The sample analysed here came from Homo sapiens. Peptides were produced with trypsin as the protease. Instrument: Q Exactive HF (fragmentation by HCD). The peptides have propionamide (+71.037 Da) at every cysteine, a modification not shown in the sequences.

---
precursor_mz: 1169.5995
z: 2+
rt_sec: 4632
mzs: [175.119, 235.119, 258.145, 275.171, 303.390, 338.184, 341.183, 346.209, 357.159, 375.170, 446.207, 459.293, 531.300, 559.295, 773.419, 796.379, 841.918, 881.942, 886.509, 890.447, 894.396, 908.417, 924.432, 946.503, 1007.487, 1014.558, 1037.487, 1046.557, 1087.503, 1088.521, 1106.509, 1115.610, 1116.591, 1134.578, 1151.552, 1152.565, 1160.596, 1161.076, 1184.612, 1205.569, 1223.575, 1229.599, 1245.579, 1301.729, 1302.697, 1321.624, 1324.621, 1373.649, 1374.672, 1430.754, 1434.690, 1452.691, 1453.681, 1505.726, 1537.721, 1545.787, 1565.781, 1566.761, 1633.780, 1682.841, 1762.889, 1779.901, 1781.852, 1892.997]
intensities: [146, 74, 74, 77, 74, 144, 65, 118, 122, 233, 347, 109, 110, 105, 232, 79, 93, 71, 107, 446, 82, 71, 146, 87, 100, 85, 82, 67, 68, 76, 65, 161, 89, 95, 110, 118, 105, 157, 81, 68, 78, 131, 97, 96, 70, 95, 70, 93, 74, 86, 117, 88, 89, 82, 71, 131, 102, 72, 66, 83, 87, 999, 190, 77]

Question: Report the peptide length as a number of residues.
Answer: It contains 21 residues.

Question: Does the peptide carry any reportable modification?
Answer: Modifications to report: none.

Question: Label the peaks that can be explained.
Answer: 275.17 y2, 346.21 y3, 459.29 y4, 773.42 y7, 886.51 y8, 1014.56 y9, 1115.61 y10, 1301.73 y12, 1430.75 y13, 1545.79 y14, 1682.84 y15, 841.92 y15++, 1779.90 y16, 890.45 y16++, 1893.00 y17, 375.17 b3, 446.21 b4, 559.30 b5, 908.42 b8, 1037.49 b9, 1223.58 b11, 1324.62 b12, 1452.69 b13, 1565.78 b14, 258.15 y2-NH3, 1762.89 y16-NH3, 881.94 y16-NH3++, 357.16 b3-H2O, 1106.51 b10-H2O, 1205.57 b11-H2O, 1434.69 b13-H2O, 531.30 a5, 1160.60 p-H2O++, 1161.08 p-NH3++, 235.12 PH internal

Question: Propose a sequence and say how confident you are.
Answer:
1) CSLALPHDESVTQLGQELAQK	99%